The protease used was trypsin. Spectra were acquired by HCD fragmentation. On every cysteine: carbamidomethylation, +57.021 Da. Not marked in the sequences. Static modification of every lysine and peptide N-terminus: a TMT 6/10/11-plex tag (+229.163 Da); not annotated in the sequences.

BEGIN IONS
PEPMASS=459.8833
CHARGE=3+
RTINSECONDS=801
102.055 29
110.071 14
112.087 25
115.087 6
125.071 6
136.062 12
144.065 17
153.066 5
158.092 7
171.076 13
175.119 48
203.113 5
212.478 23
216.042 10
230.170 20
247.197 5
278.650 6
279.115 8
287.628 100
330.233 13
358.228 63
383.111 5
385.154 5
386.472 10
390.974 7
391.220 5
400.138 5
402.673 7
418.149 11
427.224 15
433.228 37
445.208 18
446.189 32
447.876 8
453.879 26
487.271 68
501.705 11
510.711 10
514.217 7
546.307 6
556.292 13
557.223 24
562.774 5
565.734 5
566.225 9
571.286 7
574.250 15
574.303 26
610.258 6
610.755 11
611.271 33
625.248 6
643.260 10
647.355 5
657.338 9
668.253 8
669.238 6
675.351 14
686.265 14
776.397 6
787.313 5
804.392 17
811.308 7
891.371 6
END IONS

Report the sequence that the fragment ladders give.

The precursor m/z of 459.8833 at charge 3+ translates to a neutral mass of 1376.628 Da.

We read the y series from the C-terminus, starting from water plus a proton (19.018):
y1 175.119: +156.101 = R
y? 574.250: +399.131 = a gap of unknown composition
y? 891.371: +317.121 = maybe M + W; order not shown
From the end of the y ladder to the whole peptide (MH+): 486.26 = maybe A + W, or C(+57.02) + P, or E + Q, after taking off the terminal +229.16; order not shown

Reading from the N-terminal end, the b series starts at a proton (1.007):
b1 358.228: +357.221 = Q with the terminal +229.16
b2 487.271: +129.043 = E
b3 574.303: +87.032 = S
b4 675.351: +101.048 = T
b5 804.392: +129.041 = E
What remains between the final b ion and the whole peptide (MH+, less water)? 555.23 = a gap of unknown composition

Combined: QESTE<399.131>R. These steps give only the mass of each gap.

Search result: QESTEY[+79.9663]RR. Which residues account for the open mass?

399.131 Da is Y[+79.9663]R, whose residues add up to 399.131.
Calculated mass 1376.629 Da; observed 1376.628 Da.

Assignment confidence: 99%
Fragment annotation: 102.06: imm. E; 112.09: imm. R-NH3; 158.09: y1-NH3; 175.12: y1; 216.04: imm. Y(ph); 230.17: tag ion; 279.12: y3-NH3^2; 287.63: y3^2; 330.23: a1; 358.23: b1; 400.14: int Y[+79.9663]R; 402.67: y5^2; 427.22: p-H3PO4^3; 446.19: y6^2; 453.88: p-H2O^3; 487.27: b2; 501.71: y7-H2O^2; 510.71: y7^2; 546.31: a3; 556.29: b3-H2O; 557.22: y3-NH3; 574.25: y3; 574.30: b3; 647.36: a4; 657.34: b4-H2O; 675.35: b4; 686.27: y4-NH3; 776.40: a5; 787.31: y5-NH3; 804.39: b5; 891.37: y6